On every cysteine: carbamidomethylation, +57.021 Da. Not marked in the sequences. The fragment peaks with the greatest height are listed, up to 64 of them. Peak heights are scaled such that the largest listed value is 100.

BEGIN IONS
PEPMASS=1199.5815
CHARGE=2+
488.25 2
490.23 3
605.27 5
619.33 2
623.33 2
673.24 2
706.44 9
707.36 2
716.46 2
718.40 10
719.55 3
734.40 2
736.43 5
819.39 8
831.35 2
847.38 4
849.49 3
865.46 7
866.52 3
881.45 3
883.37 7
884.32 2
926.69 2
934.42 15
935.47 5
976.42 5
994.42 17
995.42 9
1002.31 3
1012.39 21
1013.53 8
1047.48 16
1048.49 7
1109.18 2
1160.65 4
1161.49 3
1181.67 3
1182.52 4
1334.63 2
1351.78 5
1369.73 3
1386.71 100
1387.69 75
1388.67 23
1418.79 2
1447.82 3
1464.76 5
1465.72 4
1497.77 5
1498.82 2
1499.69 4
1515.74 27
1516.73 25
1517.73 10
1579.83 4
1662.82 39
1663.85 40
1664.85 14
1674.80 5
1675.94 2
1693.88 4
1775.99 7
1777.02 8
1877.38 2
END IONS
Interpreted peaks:
| m/z | ion |
|---|---|
| 490.23 | y4 |
| 706.44 | y6 |
| 819.39 | y7 |
| 934.42 | y8 |
| 1047.48 | y9 |
| 1160.65 | y10 |
| 1386.71 | y12 |
| 1515.74 | y13 |
| 1662.82 | y14 |
| 623.33 | b6 |
| 736.43 | b7 |
| 883.37 | b8 |
| 1012.39 | b9 |
| 1351.78 | b12 |
| 1464.76 | b13 |
| 1579.83 | b14 |
| 1369.73 | y12-17 |
| 1497.77 | y13-18 |
| 718.40 | b7-18 |
| 865.46 | b8-18 |
| 994.42 | b9-18 |
| 1334.63 | b12-17 |
| 1674.80 | b15-18 |
| 707.36 | y6 iso1 |
| 719.55 | b7-18 iso1 |
| 866.52 | b8-18 iso1 |
| 884.32 | b8 iso1 |
| 935.47 | y8 iso1 |
| 995.42 | b9-18 iso1 |
| 1013.53 | b9 iso1 |
| 1048.49 | y9 iso1 |
| 1161.49 | y10 iso1 |
| 1387.69 | y12 iso1 |
| 1465.72 | b13 iso1 |
| 1498.82 | y13-18 iso1 |
| 1516.73 | y13 iso1 |
| 1663.85 | y14 iso1 |
| 1675.94 | b15-18 iso1 |
Candidate peptides:
- VYDSGTIFEPEILDITDDDLK	confident, 99%
Mods: none
Theoretical neutral mass: 2397.1475 Da
Error: +0.4 ppm
Bonds covered: 10 of 20
Precursor neutral mass: 2397.148 Da
Order taken from the database: V1-T6, P10-E11, T16-D17, D18-K21

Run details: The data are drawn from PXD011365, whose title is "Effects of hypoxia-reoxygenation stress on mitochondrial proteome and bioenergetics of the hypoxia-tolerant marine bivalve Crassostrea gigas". Sample origin: Magallana gigas. Experimental condition: material: gill mitochondria; extract: phosphoprotein-enriched mitochondrial proteins. Cleaved with trypsin. Low-resolution MS/MS; allow 0.5 m/z on fragment masses.